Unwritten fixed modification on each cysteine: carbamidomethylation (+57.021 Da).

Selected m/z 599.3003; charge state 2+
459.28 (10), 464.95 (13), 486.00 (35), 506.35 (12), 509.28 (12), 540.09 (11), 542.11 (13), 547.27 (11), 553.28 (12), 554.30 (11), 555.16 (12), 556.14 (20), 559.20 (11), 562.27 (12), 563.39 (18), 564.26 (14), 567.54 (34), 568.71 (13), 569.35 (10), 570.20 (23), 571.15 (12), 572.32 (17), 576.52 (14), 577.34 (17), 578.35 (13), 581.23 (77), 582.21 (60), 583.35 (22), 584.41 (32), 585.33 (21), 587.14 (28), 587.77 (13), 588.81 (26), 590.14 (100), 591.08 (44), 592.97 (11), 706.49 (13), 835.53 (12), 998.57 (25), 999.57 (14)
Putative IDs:
  AKYEAELAM(ox)R, probability 99%
PTMs: oxidation on M9
Calculated monoisotopic mass: 1196.5860 Da
Mass error: +0.1 ppm
Explained intensity: 22%
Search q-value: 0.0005
Marked peaks: 506.35: y4+, 706.49: y6+, 835.53: y7+, 998.57: y8+, 563.39: b5+, 590.14: prec-H2O++, 999.57: y8+ M+1

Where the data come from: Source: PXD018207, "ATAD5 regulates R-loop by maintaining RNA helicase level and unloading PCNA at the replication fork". The specimen is from Homo sapiens. The sample: strain: HEK293T; material: nuclear extract; extract: Strep-Tactin pull-down. Proteins were subjected to digestion with trypsin. Which instrument and fragmentation? Orbitrap Fusion Lumos and CID. Expect fragment mass errors of up to 0.5 m/z.